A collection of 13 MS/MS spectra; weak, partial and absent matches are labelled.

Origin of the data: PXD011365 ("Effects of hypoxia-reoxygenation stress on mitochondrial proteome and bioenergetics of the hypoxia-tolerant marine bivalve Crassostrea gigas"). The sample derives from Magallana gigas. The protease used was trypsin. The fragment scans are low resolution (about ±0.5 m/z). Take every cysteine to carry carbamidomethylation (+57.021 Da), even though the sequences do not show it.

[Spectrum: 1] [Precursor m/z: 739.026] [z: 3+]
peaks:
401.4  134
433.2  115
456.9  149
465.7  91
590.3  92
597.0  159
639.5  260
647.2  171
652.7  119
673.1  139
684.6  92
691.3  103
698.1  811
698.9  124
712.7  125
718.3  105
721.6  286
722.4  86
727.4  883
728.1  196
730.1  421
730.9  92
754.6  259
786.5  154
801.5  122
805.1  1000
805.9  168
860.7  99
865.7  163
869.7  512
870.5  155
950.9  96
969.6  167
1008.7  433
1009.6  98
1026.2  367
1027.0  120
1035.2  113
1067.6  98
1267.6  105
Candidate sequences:
#1 QADYETITTFDEPHVHAIK 0.99
Formula: C99H147N25O33; Protein's organism: Magallana gigas; Residues the ladder does not order: Q1-A2, F10-E12, P13-A17, I18-K19
Peak labels: 801.5: y7, 401.4: y7++, 597.0: y10++, 698.1: y12++, 754.6: y13++, 805.1: y14++, 869.7: y15++, 950.9: y16++, 1008.7: y17++, 652.7: b17+++, 590.3: b5-NH3, 691.3: b6-NH3, 1267.6: b11-H2O, 969.6: b17-H2O++, 1026.2: b18-H2O++, 465.7: y12+++ or y8++, 1035.2: b18++ or y18-H2O++

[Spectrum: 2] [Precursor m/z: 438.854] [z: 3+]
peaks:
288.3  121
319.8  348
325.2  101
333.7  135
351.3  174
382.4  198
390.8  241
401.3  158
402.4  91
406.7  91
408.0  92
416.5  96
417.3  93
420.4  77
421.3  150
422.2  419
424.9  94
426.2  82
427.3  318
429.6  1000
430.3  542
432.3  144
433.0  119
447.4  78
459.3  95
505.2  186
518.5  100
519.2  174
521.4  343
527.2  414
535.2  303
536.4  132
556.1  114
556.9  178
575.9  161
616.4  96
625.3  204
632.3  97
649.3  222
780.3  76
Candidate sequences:
#1 DKCDFNICDK 0.99
Formula: C53H83N15O20S2; Residues the ladder does not order: D1-D4, D9-K10
Peak labels: 422.2: y3, 535.2: y4, 649.3: y5, 519.2: b4, 333.7: b5++, 780.3: b6, 390.8: b6++, 527.2: b8++, 575.9: b9-H2O++

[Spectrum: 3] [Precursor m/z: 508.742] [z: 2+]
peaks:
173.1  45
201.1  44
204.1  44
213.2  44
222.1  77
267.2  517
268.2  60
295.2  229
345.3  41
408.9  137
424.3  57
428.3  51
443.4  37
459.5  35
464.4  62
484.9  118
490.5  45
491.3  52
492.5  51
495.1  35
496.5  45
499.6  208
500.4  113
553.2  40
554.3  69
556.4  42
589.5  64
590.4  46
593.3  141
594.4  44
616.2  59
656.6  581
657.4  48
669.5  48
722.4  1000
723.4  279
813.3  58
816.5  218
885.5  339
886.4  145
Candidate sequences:
#1 MYEEFLGK 0.99
Formula: C47H69N9O14S; Residues the ladder does not order: F5-L6, G7-K8
Peak labels: 204.1: y2, 464.4: y4, 593.3: y5, 722.4: y6, 885.5: y7, 443.4: y7++, 295.2: b2, 424.3: b3, 553.2: b4, 813.3: b6, 267.2: a2, 499.6: parent-H2O++, 594.4: y5 iso1, 723.4: y6 iso1, 886.4: y7 iso1

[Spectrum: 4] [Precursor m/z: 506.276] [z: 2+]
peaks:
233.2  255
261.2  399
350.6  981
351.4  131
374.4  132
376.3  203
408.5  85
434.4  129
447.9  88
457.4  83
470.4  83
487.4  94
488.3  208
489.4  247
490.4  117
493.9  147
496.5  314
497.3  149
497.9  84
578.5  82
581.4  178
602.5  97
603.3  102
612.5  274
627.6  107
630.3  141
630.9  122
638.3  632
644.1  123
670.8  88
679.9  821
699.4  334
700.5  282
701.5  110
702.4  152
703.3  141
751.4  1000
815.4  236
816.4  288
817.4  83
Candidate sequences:
#1 IFIGFMQR 0.99
Formula: C48H74N12O10S; Residues the ladder does not order: I1-F2, M6-R8
Peak labels: 434.4: y3, 581.4: y4, 638.3: y5, 751.4: y6, 376.3: y6++, 261.2: b2, 374.4: b3, 578.5: b5, 233.2: a2

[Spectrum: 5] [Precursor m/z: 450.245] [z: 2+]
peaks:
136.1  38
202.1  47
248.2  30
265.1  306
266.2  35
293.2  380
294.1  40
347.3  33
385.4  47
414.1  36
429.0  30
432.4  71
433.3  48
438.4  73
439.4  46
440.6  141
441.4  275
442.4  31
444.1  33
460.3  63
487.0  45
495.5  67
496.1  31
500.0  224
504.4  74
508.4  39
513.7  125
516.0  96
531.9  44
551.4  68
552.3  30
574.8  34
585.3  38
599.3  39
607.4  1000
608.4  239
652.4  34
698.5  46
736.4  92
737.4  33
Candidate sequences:
#1 YEFLVTK 0.99
Formula: C44H66N8O12; Protein's organism: Magallana gigas; Residues the ladder does not order: T6-K7
Peak labels: 248.2: y2, 347.3: y3, 460.3: y4, 607.4: y5, 736.4: y6, 293.2: b2, 652.4: b5, 265.1: a2, 441.4: parent-H2O++, 608.4: y5 iso1, 737.4: y6 iso1

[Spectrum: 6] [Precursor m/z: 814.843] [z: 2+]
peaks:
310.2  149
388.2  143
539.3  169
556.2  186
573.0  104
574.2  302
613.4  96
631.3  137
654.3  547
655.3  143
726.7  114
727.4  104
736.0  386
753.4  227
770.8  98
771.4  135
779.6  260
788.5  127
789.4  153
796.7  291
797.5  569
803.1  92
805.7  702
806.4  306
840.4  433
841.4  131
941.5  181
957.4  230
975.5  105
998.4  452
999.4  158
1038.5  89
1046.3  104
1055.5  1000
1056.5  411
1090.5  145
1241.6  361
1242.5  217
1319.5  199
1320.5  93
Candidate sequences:
#1 ASGGDWGGTSVDNDYK 0.99
Formula: C68H97N19O28; Residues the ladder does not order: G3-D5, N13-D14, Y15-K16
Peak labels: 310.2: y2, 539.3: y4, 654.3: y5, 753.4: y6, 840.4: y7, 941.5: y8, 998.4: y9, 1055.5: y10, 1241.6: y11, 736.0: y14++, 779.6: y15++, 388.2: b5, 574.2: b6, 631.3: b7, 789.4: b9, 975.5: b11, 1090.5: b12, 1319.5: b14, 1038.5: y10-NH3, 556.2: b6-H2O, 613.4: b7-H2O, 957.4: b11-H2O, 805.7: parent-H2O++, 655.3: y5 iso1, 841.4: y7 iso1, 999.4: y9 iso1, 1056.5: y10 iso1, 1242.5: y11 iso1, 1320.5: b14 iso1

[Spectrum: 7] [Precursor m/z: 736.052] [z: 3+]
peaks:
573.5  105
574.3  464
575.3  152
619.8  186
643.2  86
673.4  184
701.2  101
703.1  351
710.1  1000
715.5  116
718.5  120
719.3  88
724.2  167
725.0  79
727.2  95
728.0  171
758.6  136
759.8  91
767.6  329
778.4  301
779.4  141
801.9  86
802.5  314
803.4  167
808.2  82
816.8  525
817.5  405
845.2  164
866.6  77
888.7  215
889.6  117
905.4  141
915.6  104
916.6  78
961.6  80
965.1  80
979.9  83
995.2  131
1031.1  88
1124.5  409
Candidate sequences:
#1 TFILENTAATTQLEVPMQAK 0.90
Formula: C97H160N24O32S; Residues the ladder does not order: T1-F2, T7-A9, T10-Q12, P16-Q18, A19-K20
Peak labels: 574.3: y5, 673.4: y6, 802.5: y7, 915.6: y8, 801.9: y15++, 866.6: y16++, 979.9: y18++, 718.5: b6, 961.6: b9, 703.1: b13++, 767.6: b14++, 816.8: b15++, 995.2: b18++, 758.6: b14-H2O++, 575.3: y5 iso1, 803.4: y7 iso1, 916.6: y8 iso1

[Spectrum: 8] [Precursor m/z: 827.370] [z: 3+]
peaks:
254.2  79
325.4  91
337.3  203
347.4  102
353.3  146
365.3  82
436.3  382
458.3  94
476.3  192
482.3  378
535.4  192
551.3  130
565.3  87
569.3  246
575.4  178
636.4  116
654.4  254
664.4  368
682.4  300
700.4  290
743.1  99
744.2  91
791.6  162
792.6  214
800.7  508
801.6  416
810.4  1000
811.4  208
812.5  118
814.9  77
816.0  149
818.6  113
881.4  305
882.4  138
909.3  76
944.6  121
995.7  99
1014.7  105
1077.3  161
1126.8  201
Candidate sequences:
#1 GDRLEDLQDQSDNLAGNADMFR 0.60
Peak labels: 810.4: y7, 881.4: y8, 800.7: b14++, 1014.7: b19++, 436.3: y3-NH3, 551.3: y4-NH3, 909.3: b8-H2O, 791.6: b14-H2O++, 811.4: y7 iso1, 882.4: y8 iso1

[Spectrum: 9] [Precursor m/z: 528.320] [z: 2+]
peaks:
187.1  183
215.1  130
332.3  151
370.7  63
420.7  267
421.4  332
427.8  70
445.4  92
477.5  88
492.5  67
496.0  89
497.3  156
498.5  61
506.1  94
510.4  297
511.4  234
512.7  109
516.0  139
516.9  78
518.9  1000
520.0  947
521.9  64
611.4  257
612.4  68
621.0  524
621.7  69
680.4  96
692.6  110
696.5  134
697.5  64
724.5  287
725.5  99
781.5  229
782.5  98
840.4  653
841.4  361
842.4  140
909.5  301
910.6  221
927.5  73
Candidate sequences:
#1 RINLNIGQK 0.99
Formula: C45H82N16O13; Residues the ladder does not order: R1-L4
Peak labels: 332.3: y3, 497.3: b4, 611.4: b5, 724.5: b6, 781.5: b7, 909.5: b8, 696.5: a6, 518.9: parent-H2O++, 498.5: b4 iso1, 612.4: b5 iso1, 725.5: b6 iso1, 782.5: b7 iso1, 910.6: b8 iso1

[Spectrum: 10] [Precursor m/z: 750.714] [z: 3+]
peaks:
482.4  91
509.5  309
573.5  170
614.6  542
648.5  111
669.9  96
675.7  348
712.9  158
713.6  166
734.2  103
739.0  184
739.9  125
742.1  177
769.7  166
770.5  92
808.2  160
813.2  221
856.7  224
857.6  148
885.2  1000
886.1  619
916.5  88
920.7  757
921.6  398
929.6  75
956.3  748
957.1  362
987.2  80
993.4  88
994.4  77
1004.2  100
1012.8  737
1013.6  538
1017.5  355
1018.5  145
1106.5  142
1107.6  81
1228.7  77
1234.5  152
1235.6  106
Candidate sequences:
#1 ILLAAGSSIEPYWEMYAAHK 0.90
Formula: C105H156N24O29S; Residues the ladder does not order: P11-K20
Peak labels: 648.5: y10++, 712.9: y11++, 769.7: y12++, 813.2: y13++, 856.7: y14++, 885.2: y15++, 920.7: y16++, 956.3: y17++, 1012.8: y18++, 675.7: y18+++, 482.4: b5

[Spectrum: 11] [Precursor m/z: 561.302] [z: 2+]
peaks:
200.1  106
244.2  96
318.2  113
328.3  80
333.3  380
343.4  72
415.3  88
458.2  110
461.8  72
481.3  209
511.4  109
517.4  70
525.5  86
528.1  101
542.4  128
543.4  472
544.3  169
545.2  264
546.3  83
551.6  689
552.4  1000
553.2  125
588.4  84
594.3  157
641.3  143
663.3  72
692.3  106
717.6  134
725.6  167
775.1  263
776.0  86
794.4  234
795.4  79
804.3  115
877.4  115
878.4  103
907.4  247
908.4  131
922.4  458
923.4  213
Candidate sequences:
#1 AQQSLLYGNK 0.99
Formula: C49H80N14O16; Residues the ladder does not order: A1-Q2, G8-K10
Peak labels: 318.2: y3, 481.3: y4, 594.3: y5, 794.4: y7, 922.4: y8, 461.8: y8++, 200.1: b2, 328.3: b3, 415.3: b4, 528.1: b5, 641.3: b6, 804.3: b7, 552.4: parent-H2O++, 795.4: y7 iso1, 923.4: y8 iso1

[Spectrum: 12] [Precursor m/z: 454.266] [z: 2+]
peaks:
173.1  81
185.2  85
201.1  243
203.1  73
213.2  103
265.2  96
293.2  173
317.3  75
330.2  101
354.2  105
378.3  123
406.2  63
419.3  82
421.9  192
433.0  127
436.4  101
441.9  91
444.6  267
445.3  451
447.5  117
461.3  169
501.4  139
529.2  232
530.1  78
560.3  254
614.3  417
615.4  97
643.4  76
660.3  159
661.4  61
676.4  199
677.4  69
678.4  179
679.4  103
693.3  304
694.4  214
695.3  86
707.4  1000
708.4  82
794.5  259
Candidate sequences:
#1 ISFVSGGLK 0.99
Formula: C42H70N10O12; Residues the ladder does not order: S5-G6, G7-K9
Peak labels: 317.3: y3, 461.3: y5, 560.3: y6, 707.4: y7, 354.2: y7++, 794.5: y8, 201.1: b2, 330.2: b3-H2O, 173.1: a2, 419.3: a4, 445.3: parent-H2O++, 708.4: y7 iso1

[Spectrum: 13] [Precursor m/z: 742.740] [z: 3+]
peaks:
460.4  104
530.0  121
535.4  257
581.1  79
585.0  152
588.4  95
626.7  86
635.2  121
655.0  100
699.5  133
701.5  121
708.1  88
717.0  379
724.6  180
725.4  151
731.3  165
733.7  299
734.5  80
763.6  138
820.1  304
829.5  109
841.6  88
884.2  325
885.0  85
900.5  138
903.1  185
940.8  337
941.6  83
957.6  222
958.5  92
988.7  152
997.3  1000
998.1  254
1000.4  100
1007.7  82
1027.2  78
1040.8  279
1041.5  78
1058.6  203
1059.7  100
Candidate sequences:
#1 HNFGPALANFVTGAQIQLISK 0.99
Formula: C102H160N28O28; Residues the ladder does not order: H1-F10
Peak labels: 460.4: y4, 588.4: y5, 701.5: y6, 829.5: y7, 900.5: y8, 957.6: y9, 1058.6: y10, 530.0: y10++, 535.4: b10++, 585.0: b11++, 699.5: b14++, 763.6: b15++, 820.1: b16++, 884.2: b17++, 940.8: b18++, 997.3: b19++, 1040.8: b20++, 655.0: b13-H2O++, 958.5: y9 iso1, 1059.7: y10 iso1